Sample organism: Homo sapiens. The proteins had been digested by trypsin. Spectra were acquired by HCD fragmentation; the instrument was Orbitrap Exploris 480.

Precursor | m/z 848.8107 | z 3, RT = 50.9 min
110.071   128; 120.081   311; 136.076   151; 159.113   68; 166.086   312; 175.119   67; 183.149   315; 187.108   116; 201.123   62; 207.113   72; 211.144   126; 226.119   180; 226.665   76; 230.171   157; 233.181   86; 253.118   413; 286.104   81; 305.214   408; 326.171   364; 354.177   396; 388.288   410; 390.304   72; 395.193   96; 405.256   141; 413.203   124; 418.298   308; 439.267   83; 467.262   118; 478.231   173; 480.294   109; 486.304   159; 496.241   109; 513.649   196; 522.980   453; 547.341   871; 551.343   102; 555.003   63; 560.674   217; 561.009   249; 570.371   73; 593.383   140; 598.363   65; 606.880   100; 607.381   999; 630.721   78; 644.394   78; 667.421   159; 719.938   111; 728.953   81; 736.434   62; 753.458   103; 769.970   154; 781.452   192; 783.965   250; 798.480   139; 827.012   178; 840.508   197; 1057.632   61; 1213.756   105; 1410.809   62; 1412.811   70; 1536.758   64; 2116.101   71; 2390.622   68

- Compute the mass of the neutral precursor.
  Taking the proton mass 1.00728 off the m/z and then multiplying by 3 gives 2543.410 Da.

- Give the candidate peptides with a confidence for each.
    [+304.2071]-LEPHK[+304.2071]PQQIPIDSTVSF (confidence 99%)

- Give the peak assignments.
  607.38 -> b5++ | 547.34 -> b2 | 253.12 -> y2 | 305.21 -> whole tag | 354.18 -> PQQ internal | 326.17 -> PID internal | 166.09 -> y1 | 120.08 -> imm(F) | 418.30 -> b1 | 783.97 -> b8++ | 840.51 -> b9++ | 781.45 -> b4 | 667.42 -> PHK[+304.2071] internal | 110.07 -> imm(H) | 413.20 -> PIDS internal | 467.26 -> PQQI internal | 719.94 -> b7++ | 1213.76 -> b5 | 753.46 -> a4 | 644.39 -> b3 | 390.30 -> a1